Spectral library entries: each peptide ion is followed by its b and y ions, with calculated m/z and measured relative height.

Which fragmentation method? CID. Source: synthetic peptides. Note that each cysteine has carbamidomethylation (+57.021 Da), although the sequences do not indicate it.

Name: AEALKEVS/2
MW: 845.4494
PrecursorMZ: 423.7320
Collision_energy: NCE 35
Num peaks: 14
201.087 49 b2
205.118 2 y2
272.124 14 b3
323.692 3 y6²⁺
334.161 1 y3
371.211 23 b7²⁺
385.208 10 b4
388.213 3 y7²⁺
462.256 18 y4
513.303 2 b5
575.340 21 y5
642.346 7 b6
646.377 100 y6
741.414 59 b7

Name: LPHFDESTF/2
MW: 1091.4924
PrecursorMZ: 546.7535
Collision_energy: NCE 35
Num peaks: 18
166.086 31 y1
211.144 2 b2
267.134 26 y2
348.203 4 b3
354.166 6 y3
413.690 4 b7²⁺
441.685 7 y7²⁺
464.214 39 b8²⁺
483.209 5 y4
490.211 2 y8²⁺
495.271 6 b4
598.235 4 y5
610.298 7 b5
739.341 27 b6
745.304 3 y6
826.373 34 b7
882.363 1 y7
927.421 100 b8

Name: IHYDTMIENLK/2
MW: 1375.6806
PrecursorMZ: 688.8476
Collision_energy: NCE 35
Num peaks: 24
251.150 26 b2
260.197 1 y2
315.648 3 b5²⁺
374.240 5 y3
414.214 14 b3
482.244 3 y8²⁺
502.231 3 b8²⁺
503.282 6 y4
529.241 5 b4
559.253 50 b9²⁺
563.776 3 y9²⁺
615.795 9 b10²⁺
616.366 8 y5
630.288 4 b5
632.306 51 y10²⁺
747.407 5 y6
761.329 5 b6
848.455 10 y7
874.413 6 b7
963.482 21 y8
1003.455 4 b8
1117.498 13 b9
1126.545 100 y9
1230.582 5 b10

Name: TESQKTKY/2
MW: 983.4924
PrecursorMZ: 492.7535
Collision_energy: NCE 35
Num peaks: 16
182.081 18 y1
231.098 62 b2
310.176 8 y2
318.130 4 b3
334.192 1 y5²⁺
377.708 42 y6²⁺
402.217 47 b7²⁺
411.224 42 y3
442.230 12 y7²⁺
446.188 8 b4
539.319 12 y4
574.283 18 b5
667.377 8 y5
675.331 19 b6
754.409 100 y6
803.426 18 b7

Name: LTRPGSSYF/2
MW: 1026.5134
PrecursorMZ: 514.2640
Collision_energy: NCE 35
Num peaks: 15
166.086 24 y1
215.139 5 b2
329.150 20 y2
371.240 65 b3
407.198 2 y7²⁺
416.182 3 y3
431.725 100 b8²⁺
457.722 2 y8²⁺
525.314 3 b5
612.346 12 b6
657.288 65 y6
699.378 25 b7
813.389 18 y7
862.442 92 b8
914.437 4 y8

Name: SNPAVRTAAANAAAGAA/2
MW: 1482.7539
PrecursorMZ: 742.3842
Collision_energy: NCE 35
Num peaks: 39
289.151 4 y4
299.135 1 b3
360.188 4 y5
370.172 2 b4
399.217 2 b8²⁺
431.225 7 y6
434.735 1 b9²⁺
469.241 5 b5
470.254 3 b10²⁺
508.268 1 y12²⁺
527.275 3 b11²⁺
545.268 10 y7
557.802 2 y13²⁺
562.794 4 b12²⁺
593.320 4 y14²⁺
598.313 10 b13²⁺
616.305 12 y8
625.342 15 b6
633.831 7 b14²⁺
641.847 23 y15²⁺
662.342 100 b15²⁺
687.342 10 y9
697.860 100 b16²⁺
698.868 53 y16²⁺
726.389 9 b7
758.379 1 y10
797.426 14 b8
859.427 4 y11
868.464 24 b9
939.501 28 b10
1015.528 8 y12
1053.544 17 b11
1114.596 3 y13
1124.581 13 b12
1185.633 2 y14
1195.618 15 b13
1266.655 1 b14
1282.686 1 y15
1323.676 1 b15

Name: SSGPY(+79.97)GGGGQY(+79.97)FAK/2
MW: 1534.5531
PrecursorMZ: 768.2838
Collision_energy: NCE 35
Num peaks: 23
329.146 1 b4
365.218 5 y3
572.175 11 b5
604.215 7 y10²⁺
608.248 8 y4
629.197 2 b6
652.741 54 y11²⁺
681.252 100 y12²⁺
686.218 3 b7
724.768 11 y13²⁺
736.307 10 y5
743.240 6 b8
793.328 9 y6
850.349 11 y7
907.371 15 y8
928.320 2 b10
964.392 34 y9
1171.349 7 b11
1207.422 4 y10
1304.475 2 y11
1318.418 3 b12
1361.496 1 y12
1389.455 6 b13

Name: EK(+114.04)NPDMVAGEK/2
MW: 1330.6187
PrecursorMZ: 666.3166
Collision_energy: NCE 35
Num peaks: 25
333.177 11 y3
349.659 1 b5²⁺
372.188 14 b2
375.179 2 y7²⁺
404.214 35 y4
415.179 2 b6²⁺
423.705 2 y8²⁺
480.726 2 y9²⁺
486.231 22 b3
500.232 3 b8²⁺
503.282 20 y5
528.743 4 b9²⁺
583.283 2 b4
593.264 8 b10²⁺
601.795 18 y10²⁺
634.323 32 y6
698.310 6 b5
749.350 4 y7
829.351 3 b6
846.403 100 y8
928.419 8 b7
960.445 69 y9
999.456 3 b8
1056.478 3 b9
1185.521 7 b10

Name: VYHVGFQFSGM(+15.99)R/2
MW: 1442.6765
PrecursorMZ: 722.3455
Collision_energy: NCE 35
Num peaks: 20
379.176 2 y3
400.198 49 b3
444.705 1 y7²⁺
466.208 5 y4
499.266 22 b4
522.750 1 y9²⁺
556.288 8 b5
591.280 100 y10²⁺
613.276 10 y5
672.811 16 y11²⁺
703.356 9 b6
741.335 9 y6
831.415 8 b7
888.403 13 y7
945.425 88 y8
978.483 6 b8
1044.493 34 y9
1065.515 3 b9
1181.552 4 y10
1269.572 3 b11

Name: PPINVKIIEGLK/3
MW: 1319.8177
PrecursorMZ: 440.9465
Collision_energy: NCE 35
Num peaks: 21
130.602 1 y2²⁺
147.113 2 y1
308.197 1 b3
317.218 6 y3
325.205 2 b6²⁺
336.718 3 y6²⁺
381.747 7 b7²⁺
400.766 10 y7²⁺
422.240 36 b4
446.261 100 y4
502.811 35 b9²⁺
507.321 2 y9²⁺
521.308 9 b5
531.321 2 b10²⁺
559.345 14 y5
563.863 4 y10²⁺
587.863 4 b11²⁺
612.390 52 y11²⁺
649.403 7 b6
672.429 12 y6
800.524 1 y7

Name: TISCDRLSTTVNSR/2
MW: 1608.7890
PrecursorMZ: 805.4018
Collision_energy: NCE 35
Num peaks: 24
376.194 5 y3
423.711 4 b7²⁺
475.262 5 y4
517.291 100 y9²⁺
574.805 5 y10²⁺
576.310 11 y5
577.229 7 b5
617.808 4 b11²⁺
654.820 5 y11²⁺
674.830 4 b12²⁺
677.358 19 y6
698.336 18 y12²⁺
718.346 5 b13²⁺
733.330 16 b6
764.390 32 y7
846.414 7 b7
877.474 19 y8
933.446 7 b8
1033.575 4 y9
1034.494 5 b9
1135.541 9 b10
1234.610 11 b11
1348.653 4 b12
1435.685 5 b13